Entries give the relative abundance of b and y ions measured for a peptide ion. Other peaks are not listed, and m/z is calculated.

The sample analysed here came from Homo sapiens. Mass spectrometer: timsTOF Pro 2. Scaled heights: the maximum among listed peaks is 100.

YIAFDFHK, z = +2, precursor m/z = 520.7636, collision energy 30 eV
```
277.155; 18 (b2),
284.172; 39 (y2),
431.240; 16 (y3),
546.267; 27 (y4),
693.336; 56 (y5),
764.373; 100 (y6),
877.457; 52 (y7)
```

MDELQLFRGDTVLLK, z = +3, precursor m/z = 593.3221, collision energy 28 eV
```
247.075; 59 (b2),
260.197; 53 (y2),
376.117; 43 (b3),
489.201; 46 (b4),
517.260; 62 (b8++),
524.811; 62 (y9++),
573.397; 44 (y5),
581.353; 100 (y10++),
645.382; 50 (y11++),
701.924; 44 (y12++),
766.446; 95 (y13++),
823.959; 92 (y14++)
```

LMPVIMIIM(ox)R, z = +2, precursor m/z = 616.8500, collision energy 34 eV
```
548.323; 49 (y4),
679.363; 81 (y5),
792.447; 100 (y6),
891.515; 66 (y7),
988.568; 59 (y8)
```

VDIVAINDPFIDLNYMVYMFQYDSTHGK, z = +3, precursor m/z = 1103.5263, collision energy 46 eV
```
498.292; 100 (b5),
611.376; 88 (b6),
644.300; 30 (y6),
807.363; 16 (y7),
840.446; 26 (b8),
935.422; 56 (y8),
1235.066; 18 (y20++),
1292.580; 16 (y21++),
1349.601; 46 (y22++),
1406.143; 45 (y23++),
1441.662; 32 (y24++)
```

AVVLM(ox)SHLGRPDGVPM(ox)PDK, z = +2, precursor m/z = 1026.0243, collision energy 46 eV
```
359.193; 74 (y3),
603.281; 63 (y5),
759.371; 100 (y7),
867.476; 38 (b8),
1292.678; 71 (b12),
1448.768; 93 (b14)
```

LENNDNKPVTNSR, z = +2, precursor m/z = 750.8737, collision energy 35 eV
```
376.194; 49 (y3),
477.242; 80 (y4),
673.363; 58 (y6),
828.385; 30 (b7),
915.501; 54 (y8),
1024.506; 44 (b9),
1144.571; 100 (y10)
```

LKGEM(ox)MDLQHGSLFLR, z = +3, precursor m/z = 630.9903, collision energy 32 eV
```
415.238; 78 (y7++),
535.809; 45 (y9++),
600.281; 73 (b10++),
635.388; 23 (y5),
658.843; 67 (y11++),
692.409; 60 (y6),
732.360; 100 (y12++),
821.353; 56 (b7),
825.392; 94 (y14++),
829.468; 55 (y7),
934.437; 59 (b8),
957.526; 67 (y8),
1062.496; 11 (b9),
1070.611; 48 (y9)
```

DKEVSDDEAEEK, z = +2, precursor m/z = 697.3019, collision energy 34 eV
```
472.240; 22 (b4),
835.332; 38 (y7),
918.369; 49 (b8),
922.364; 26 (y8),
1021.432; 50 (y9),
1118.448; 59 (b10),
1150.475; 100 (y10)
```

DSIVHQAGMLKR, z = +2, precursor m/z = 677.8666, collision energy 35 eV
```
303.214; 69 (y2),
316.150; 52 (b3),
415.219; 71 (b4),
416.298; 39 (y3),
552.278; 53 (b5),
675.397; 100 (y6),
680.336; 67 (b6),
751.373; 47 (b7),
803.456; 99 (y7),
940.515; 68 (y8),
1039.583; 79 (y9)
```

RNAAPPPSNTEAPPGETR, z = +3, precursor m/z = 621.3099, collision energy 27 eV
```
255.643; 71 (b5++),
304.169; 56 (b6++),
328.672; 90 (y6++),
413.226; 37 (b4),
503.757; 60 (b10++),
510.278; 32 (b5),
536.257; 62 (y10++),
559.283; 17 (y5),
568.278; 100 (b11++),
603.797; 42 (b12++),
607.331; 50 (b6),
656.336; 56 (y6),
727.373; 61 (y7),
791.416; 33 (b8),
856.416; 41 (y8),
905.459; 47 (b9),
1006.506; 44 (b10),
1135.549; 34 (b11),
1158.539; 52 (y11),
1206.586; 36 (b12),
1255.591; 38 (y12)
```

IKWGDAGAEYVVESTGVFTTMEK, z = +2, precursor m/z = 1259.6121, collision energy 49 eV
```
428.266; 34 (b3),
600.314; 60 (b5),
609.291; 66 (y5),
756.360; 45 (y6),
855.428; 67 (y7),
928.452; 6 (b9),
1091.516; 66 (b10),
1229.572; 100 (y11),
1289.652; 48 (b12)
```

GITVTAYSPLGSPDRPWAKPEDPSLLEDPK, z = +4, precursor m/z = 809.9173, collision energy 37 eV
```
244.166; 39 (y2),
272.160; 52 (b3),
359.193; 53 (y3),
371.229; 44 (b4),
472.277; 78 (b5),
543.314; 66 (b6),
601.319; 48 (y5),
620.309; 100 (y11++),
684.356; 53 (y12++),
706.377; 48 (b7),
793.409; 65 (b8),
898.488; 53 (y8),
1117.558; 79 (y20++),
1222.626; 39 (y22++),
1239.610; 47 (y11),
1262.129; 27 (b24++),
1266.142; 73 (y23++),
1347.674; 39 (y24++),
1433.717; 24 (y26++)
```